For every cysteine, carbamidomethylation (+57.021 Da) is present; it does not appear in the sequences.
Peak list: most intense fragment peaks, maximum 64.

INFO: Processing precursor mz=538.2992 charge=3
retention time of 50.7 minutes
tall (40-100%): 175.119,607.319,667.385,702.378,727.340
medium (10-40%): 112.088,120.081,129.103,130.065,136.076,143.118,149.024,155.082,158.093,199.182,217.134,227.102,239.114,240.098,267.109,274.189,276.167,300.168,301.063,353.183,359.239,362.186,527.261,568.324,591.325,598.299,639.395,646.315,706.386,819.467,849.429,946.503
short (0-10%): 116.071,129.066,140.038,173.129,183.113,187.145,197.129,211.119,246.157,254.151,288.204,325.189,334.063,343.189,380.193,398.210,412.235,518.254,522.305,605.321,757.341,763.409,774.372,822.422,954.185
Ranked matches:
* RPGTVGVPFPSTEIR (0.99)
Formula: C72H117N21O21 | Precursor mass error: +1.5 ppm | Bonds covered: 7 of 14 | Measured neutral mass: 1611.876 Da | Residues whose order the peaks leave open: R1-T4, V5-G6, P8-F9, S11-E13
Ion assignments: {"y1": 175.119, "y6": 702.378, "b7": 667.385, "Imm-F": 120.081, "b6": 568.324, "a7": 639.395, "Imm-R-NH3": 112.088, "y1-NH3": 158.093, "y8": 946.503, "b4": 412.235, "y2": 288.204, "GVP internal": 254.151, "y5": 605.321, "b7-H2O²⁺": 325.189}

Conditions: Sample origin: Microbacterium sp. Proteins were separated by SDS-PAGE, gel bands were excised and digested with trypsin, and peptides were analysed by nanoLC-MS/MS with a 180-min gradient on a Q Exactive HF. The protein sample was treated with trypsin for digestion. Which instrument? Q Exactive HF.